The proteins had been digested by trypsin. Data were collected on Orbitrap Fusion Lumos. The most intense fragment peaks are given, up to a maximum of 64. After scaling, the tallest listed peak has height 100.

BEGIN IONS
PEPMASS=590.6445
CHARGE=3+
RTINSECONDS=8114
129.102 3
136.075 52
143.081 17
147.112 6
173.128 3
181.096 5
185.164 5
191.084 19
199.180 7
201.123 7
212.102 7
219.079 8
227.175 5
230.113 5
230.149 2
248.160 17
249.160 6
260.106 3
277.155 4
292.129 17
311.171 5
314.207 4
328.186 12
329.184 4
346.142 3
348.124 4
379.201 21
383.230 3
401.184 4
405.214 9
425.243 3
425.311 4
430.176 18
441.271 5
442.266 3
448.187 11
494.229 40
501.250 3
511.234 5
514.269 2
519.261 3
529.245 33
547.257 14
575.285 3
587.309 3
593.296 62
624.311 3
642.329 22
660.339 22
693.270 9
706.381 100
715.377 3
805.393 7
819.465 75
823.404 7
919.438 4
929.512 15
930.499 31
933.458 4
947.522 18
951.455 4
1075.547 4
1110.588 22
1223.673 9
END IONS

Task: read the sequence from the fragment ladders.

Precursor: m/z 590.6445; charge: 3+; neutral mass: 1768.912 Da.

y ladder from the C-terminus, baseline water + proton = 19.018:
y1 147.112: +128.094 = K
y2 248.160: +101.048 = T
y3 379.201: +131.041 = M
y4 494.229: +115.028 = D
y5 593.296: +99.067 = V
y6 706.381: +113.085 = L/I
y7 819.465: +113.084 = L/I
y8 947.522: +128.057 = Q
y9 1110.588: +163.066 = Y
y10 1223.673: +113.085 = L/I
What is left from the last y ion to MH+: 546.25 = an unread stretch

b ions read from the N-terminal end; the starting point is a proton (1.007):
b2 219.079: +218.072 = a gap that could be A + M(+15.99), or M + S
b4 448.187: +229.108 = a gap that could be Q + T
b5 547.257: +99.070 = V
b6 660.339: +113.082 = L/I
b7 823.404: +163.065 = Y
b8 951.455: +128.051 = Q

Combined: (218.072 Da)(229.108 Da)VLYQLLVDMTK. These steps give only the mass of each gap. Any L could be I.

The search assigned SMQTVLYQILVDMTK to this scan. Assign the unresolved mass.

SM accounts for the 218.072 gap (calc. 218.073).
QT accounts for the 229.108 gap (calc. 229.106).
The peptide's calculated mass is 1768.910 Da.

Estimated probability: 99%
What each peak is: 129.102 = y1-H2O | 136.075 = imm. Y | 147.112 = y1 | 173.128 = int TV-CO | 181.096 = y3-H2O²⁺ | 191.084 = a2 | 199.180 = int IL-CO | 201.123 = int TV | 212.102 = int QT-H2O | 219.079 = b2 | 227.175 = int IL | 230.113 = int QT | 230.149 = y2-H2O | 248.160 = y2 | 249.160 = int LY-CO | 260.106 = int MQ | 277.155 = int LY | 292.129 = int YQ | 311.171 = int QTV-H2O | 314.207 = int TVL | 328.186 = int LVD | 329.184 = int QTV | 346.142 = int VDM | 348.124 = int DMT | 379.201 = y3 | 405.214 = int LYQ | 430.176 = b4-H2O | 441.271 = int ILVD | 442.266 = int QTVL | 448.187 = b4 | 494.229 = y4 | 519.261 = a5 | 529.245 = b5-H2O | 547.257 = b5 | 575.285 = y5-H2O | 593.296 = y5 | 642.329 = b6-H2O | 660.339 = b6 | 706.381 = y6 | 805.393 = b7-H2O | 819.465 = y7 | 823.404 = b7 | 929.512 = y8-H2O | 930.499 = y8-NH3 | 933.458 = b8-H2O | 947.522 = y8 | 951.455 = b8 | 1110.588 = y9 | 1223.673 = y10